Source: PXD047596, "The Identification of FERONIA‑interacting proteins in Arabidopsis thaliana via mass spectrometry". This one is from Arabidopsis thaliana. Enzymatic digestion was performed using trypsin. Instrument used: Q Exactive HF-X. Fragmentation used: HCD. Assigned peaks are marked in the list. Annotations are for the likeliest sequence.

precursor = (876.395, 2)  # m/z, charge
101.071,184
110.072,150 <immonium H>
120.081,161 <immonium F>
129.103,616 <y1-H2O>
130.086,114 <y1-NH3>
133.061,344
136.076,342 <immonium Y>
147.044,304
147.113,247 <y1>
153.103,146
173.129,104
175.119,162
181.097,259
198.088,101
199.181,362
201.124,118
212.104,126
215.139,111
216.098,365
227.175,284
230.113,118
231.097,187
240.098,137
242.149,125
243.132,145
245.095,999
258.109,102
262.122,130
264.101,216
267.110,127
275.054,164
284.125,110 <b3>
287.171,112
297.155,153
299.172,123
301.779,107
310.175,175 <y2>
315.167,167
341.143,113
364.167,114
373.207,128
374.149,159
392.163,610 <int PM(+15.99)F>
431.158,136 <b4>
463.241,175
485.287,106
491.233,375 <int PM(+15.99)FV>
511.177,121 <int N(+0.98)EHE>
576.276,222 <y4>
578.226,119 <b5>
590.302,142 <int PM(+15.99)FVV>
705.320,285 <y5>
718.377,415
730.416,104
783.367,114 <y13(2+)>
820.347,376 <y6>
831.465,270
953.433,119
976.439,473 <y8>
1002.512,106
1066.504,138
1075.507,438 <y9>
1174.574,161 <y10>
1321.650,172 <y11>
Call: DAPM(+15.99)FVVGVN(+0.98)EHEYK, 0.99
Mods: oxidation on M4 and deamidation on N10 | Theoretical neutral mass: 1750.7872 Da | Intensity explained: 41% | Bonds covered: 11 of 14 | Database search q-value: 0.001 | Order taken from the database: D1-A2, G8-V9, H12-E13